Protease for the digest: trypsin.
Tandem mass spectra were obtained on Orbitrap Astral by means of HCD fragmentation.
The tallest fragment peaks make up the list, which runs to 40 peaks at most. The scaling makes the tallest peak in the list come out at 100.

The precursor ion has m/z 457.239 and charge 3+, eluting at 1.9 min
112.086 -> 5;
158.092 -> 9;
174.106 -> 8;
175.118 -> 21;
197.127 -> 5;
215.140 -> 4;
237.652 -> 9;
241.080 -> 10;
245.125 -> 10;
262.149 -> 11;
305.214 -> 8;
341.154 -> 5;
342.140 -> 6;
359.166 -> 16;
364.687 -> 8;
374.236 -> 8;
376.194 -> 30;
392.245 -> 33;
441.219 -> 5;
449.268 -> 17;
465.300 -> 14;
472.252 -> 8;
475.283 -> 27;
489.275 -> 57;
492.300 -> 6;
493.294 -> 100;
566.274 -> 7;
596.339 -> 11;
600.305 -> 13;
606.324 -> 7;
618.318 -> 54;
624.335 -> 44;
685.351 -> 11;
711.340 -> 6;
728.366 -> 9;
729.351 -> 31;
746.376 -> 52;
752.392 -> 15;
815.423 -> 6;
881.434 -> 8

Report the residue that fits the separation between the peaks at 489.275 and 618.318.
Gap: 129.043 | Match: glutamate (E) | Residue mass: 129.043

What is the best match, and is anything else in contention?
[TMTpro]-STMQELNSR (0.99)

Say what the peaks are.
112.086 Imm-R-NH3, 158.092 y1-NH3, 175.118 y1, 245.125 y2-NH3, 262.149 y2, 305.214 whole tag, 359.166 y3-NH3, 364.687 y6-H2O(2+), 376.194 y3, 392.245 b1, 465.300 a2, 472.252 y4-NH3, 475.283 b2-H2O, 489.275 y4, 493.294 b2, 596.339 a3, 600.305 y5-H2O, 606.324 b3-H2O, 618.318 y5, 624.335 b3, 685.351 precursor(2+), 728.366 y6-H2O, 729.351 y6-NH3, 746.376 y6, 752.392 b4, 881.434 b5

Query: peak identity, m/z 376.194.
For m/z 376.194, the assignment is y3: the last 3 residues (NSR), charge 1+.

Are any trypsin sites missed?
The peptide contains none.